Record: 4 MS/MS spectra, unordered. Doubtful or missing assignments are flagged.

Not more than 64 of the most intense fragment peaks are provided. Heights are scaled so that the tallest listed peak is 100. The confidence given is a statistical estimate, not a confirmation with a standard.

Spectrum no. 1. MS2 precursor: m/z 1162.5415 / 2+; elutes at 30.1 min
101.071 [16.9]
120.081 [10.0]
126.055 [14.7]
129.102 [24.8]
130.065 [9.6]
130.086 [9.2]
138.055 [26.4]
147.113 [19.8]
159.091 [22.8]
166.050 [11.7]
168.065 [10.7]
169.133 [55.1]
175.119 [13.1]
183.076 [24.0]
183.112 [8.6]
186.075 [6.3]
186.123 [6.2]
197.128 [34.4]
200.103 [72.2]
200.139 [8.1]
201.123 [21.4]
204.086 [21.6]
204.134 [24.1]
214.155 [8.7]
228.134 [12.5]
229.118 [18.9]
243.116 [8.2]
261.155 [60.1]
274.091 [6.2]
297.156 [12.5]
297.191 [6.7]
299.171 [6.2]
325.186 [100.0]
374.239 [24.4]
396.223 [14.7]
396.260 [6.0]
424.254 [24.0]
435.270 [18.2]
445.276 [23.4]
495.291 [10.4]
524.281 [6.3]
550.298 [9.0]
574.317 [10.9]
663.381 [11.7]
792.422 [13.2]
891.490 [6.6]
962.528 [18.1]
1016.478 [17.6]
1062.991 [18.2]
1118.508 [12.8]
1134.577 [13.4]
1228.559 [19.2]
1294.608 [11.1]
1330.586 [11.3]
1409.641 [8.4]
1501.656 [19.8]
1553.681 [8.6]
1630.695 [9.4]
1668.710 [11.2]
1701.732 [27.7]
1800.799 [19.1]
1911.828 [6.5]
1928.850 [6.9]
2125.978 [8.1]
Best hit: AQPVQVAEGSEPDSFWEALGGK and a sodium ion in place of a proton (+21.982 Da), position not fixed by the fragments (prob. 0.90)
Precursor neutral mass: 2323.068 Da
Identified fragments: 101.071 Imm-Q, 120.081 Imm-F, 129.102 y1-H2O, 130.086 y1-NH3, 147.113 y1, 159.091 Imm-W, 169.133 internal PV-CO, 183.076 b2-NH3, 186.123 y2-H2O, 197.128 internal PV, 200.103 b2, 200.139 internal VQ-CO, 204.134 y2, 228.134 internal VQ, 261.155 y3, 297.156 b3, 299.171 internal QVA, 325.186 internal QPV, 374.239 y4, 396.223 b4, 424.254 internal PVQV, 445.276 y5, 495.291 internal PVQVA, 524.281 b5, 574.317 y6, 1062.991 y20++, 1118.508 y21-NH3++, 1228.559 y11, 1330.586 b13, 1501.656 y14, 1630.695 y15, 1701.732 y16, 1800.799 y17, 1911.828 y18-NH3, 1928.850 y18

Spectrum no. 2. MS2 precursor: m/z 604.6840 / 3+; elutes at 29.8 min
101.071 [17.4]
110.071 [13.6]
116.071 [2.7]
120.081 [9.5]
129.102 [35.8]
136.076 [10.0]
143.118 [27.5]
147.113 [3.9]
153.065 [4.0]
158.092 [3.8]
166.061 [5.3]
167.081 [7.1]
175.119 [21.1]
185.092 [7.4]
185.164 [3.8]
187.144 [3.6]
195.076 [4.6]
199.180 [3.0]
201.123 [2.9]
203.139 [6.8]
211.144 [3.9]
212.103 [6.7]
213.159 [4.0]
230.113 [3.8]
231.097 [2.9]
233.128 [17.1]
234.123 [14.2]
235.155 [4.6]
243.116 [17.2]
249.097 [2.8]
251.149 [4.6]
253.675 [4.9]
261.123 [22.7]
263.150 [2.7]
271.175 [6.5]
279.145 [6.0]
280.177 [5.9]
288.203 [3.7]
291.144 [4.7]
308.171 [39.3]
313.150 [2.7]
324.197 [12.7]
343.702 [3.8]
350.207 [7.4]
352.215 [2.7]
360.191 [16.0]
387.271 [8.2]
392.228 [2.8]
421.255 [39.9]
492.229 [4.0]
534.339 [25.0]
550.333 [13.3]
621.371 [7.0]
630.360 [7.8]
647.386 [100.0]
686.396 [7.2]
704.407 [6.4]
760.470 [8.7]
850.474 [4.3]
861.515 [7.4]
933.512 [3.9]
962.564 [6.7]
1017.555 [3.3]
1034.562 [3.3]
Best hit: (cam)-IHLISTQTTIPYVLR (prob. 0.65); IH(cam)LISTQTTIPYVLR (prob. 0.10); something unlisted (prob. 0.25)
The doubt is over which residue is modified.
Precursor neutral mass: 1811.030 Da
Identified fragments for the first candidate: 101.071 Imm-Q, 110.071 Imm-H, 136.076 Imm-Y, 143.118 a1, 158.092 y1-NH3, 175.119 y1, 185.164 internal VL-CO, 201.123 internal IS, 211.144 internal IP, 212.103 internal TQ-H2O, 213.159 internal VL, 230.113 internal TQ, 233.128 internal PY-CO, 251.149 internal HL, 261.123 internal PY, 271.175 y2-NH3, 280.177 a2, 288.203 y2, 308.171 b2, 324.197 y5++, 360.191 internal PYV, 387.271 y3, 421.255 b3, 534.339 b4, 550.333 y4, 621.371 b5, 630.360 y5-NH3, 647.386 y5, 704.407 b6-H2O, 760.470 y6, 850.474 b7, 861.515 y7, 933.512 b8-H2O, 962.564 y8, 1034.562 b9-H2O

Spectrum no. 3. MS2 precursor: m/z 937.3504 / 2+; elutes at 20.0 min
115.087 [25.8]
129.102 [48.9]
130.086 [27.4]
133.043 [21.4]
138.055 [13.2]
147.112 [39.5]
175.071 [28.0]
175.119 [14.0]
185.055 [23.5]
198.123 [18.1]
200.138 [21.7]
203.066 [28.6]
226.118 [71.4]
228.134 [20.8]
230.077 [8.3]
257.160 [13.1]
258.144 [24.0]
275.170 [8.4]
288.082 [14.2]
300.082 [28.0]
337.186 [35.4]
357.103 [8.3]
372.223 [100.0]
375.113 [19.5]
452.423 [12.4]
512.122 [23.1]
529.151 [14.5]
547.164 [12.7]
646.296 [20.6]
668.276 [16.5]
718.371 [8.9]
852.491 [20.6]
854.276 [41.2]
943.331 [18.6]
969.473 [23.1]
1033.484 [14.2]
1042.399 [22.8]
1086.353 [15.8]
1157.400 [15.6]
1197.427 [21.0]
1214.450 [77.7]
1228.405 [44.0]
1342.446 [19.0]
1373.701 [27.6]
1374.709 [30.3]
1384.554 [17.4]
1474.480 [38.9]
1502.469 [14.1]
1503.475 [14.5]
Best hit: DSDGDGIGDVC(cam)DNC(cam)PQK with a sodium ion in place of a proton (+21.982 Da); the site is not settled (prob. 0.90)
Organism: Equus caballus | Precursor neutral mass: 1872.686 Da
Identified fragments: 129.102 y1-H2O, 130.086 y1-NH3, 133.043 Imm-C(cam), 147.112 y1, 175.071 a2, 185.055 b2-H2O, 198.123 internal PQ-CO, 203.066 b2, 226.118 internal PQ, 228.134 internal GIG, 230.077 internal GDG, 257.160 y2-H2O, 258.144 y2-NH3, 275.170 y2, 288.082 internal DGD, 300.082 b3-H2O, 357.103 b4-H2O, 372.223 y3, 375.113 b4, 529.151 b6-H2O, 547.164 b6, 646.296 y5, 943.331 y7, 1042.399 y8, 1197.427 y10-NH3, 1214.450 y10, 1228.405 b12, 1342.446 b13, 1384.554 y12, 1474.480 a14, 1502.469 b14, 1503.475 b14 M+1

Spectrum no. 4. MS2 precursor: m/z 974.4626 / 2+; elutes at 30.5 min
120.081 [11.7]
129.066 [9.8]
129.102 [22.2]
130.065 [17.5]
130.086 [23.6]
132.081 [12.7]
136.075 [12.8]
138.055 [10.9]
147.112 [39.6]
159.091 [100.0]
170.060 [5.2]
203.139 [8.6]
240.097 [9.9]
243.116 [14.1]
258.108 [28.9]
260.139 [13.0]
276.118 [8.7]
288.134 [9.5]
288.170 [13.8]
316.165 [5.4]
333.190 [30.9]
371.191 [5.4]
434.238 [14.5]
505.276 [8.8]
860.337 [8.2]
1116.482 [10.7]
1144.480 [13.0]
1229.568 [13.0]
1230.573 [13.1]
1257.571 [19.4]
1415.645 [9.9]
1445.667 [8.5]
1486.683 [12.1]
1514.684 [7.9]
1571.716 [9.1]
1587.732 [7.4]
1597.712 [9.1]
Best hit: SSTLNGYDNGIIWATWK with a sodium ion in place of a proton (+21.982 Da) (unlocalised) (prob. 0.90)
Organism: Equus caballus | Precursor neutral mass: 1946.911 Da
Identified fragments: 129.102 y1-H2O, 130.086 y1-NH3, 136.075 Imm-Y, 147.112 y1, 159.091 Imm-W, 258.108 b3-H2O, 260.139 internal TW-CO, 276.118 b3, 288.134 internal TW, 316.165 y2-NH3, 333.190 y2, 371.191 b4-H2O, 434.238 y3, 505.276 y4, 860.337 b8, 1116.482 a11, 1144.480 b11, 1229.568 a12, 1230.573 a12 M+1, 1257.571 b12, 1445.667 y12, 1486.683 a14, 1514.684 b14, 1597.712 b15-H2O

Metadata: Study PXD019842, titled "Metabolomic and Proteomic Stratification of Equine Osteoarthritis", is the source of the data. organism=Equus caballus. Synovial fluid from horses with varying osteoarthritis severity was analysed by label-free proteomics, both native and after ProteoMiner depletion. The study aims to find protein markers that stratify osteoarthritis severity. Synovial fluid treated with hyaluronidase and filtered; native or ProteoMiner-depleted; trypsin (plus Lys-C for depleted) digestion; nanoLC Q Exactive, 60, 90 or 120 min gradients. Peptides were produced with trypsin as the protease. Analysis was carried out on Q Exactive.